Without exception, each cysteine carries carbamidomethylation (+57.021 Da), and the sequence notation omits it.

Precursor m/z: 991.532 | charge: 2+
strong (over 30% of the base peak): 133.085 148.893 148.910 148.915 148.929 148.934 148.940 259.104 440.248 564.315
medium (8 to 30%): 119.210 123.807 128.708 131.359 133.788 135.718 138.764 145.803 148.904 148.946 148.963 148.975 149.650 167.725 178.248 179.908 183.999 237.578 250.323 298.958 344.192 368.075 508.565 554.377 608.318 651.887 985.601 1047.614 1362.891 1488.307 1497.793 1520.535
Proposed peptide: SGNLLATDYVLSALGFNVK (prob. 0.60) or something else (prob. 0.40)
Interpreted peaks:
564.315: y5
1047.614: y10
1497.793: y14
259.104: b3

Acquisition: Sampled organism(s): Prevotella intermedia ATCC 25611 = DSM 20706. Experimental condition: strain: ATCC 25611. For digestion, trypsin was used. Run on Orbitrap Fusion Lumos.